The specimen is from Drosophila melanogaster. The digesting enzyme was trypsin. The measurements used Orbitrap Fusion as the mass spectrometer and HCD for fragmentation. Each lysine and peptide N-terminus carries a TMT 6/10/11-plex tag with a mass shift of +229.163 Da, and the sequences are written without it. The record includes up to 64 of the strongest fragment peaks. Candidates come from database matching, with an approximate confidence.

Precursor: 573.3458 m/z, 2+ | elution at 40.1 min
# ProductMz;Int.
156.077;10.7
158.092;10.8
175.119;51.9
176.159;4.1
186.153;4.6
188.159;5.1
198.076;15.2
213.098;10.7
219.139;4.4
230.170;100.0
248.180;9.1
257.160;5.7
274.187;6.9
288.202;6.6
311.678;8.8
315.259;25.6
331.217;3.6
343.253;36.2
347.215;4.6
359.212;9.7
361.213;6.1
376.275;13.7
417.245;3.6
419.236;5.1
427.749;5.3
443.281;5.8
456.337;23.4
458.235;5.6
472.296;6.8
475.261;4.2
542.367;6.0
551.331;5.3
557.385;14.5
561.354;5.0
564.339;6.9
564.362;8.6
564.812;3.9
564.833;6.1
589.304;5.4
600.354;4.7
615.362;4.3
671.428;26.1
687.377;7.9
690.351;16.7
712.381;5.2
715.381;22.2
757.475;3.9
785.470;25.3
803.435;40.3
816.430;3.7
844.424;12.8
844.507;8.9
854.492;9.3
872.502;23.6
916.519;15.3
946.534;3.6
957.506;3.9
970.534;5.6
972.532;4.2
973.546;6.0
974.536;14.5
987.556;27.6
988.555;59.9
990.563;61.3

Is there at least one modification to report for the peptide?
No.

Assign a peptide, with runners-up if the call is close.
ILTNNSVR
Posterior probability: 99%

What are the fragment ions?
230.170 -> intact tag, 175.119 -> y1, 803.435 -> y7, 343.253 -> b1, 671.428 -> b4, 315.259 -> a1, 785.470 -> b5, 872.502 -> b6, 456.337 -> b2, 690.351 -> y6, 557.385 -> b3, 158.092 -> y1-NH3, 854.492 -> b6-H2O, 844.507 -> a6, 274.187 -> y2, 564.339 -> parent-H2O++, 564.833 -> parent-NH3++, 257.160 -> y2-NH3, 458.235 -> y4-NH3, 589.304 -> y5, 475.261 -> y4, 757.475 -> a5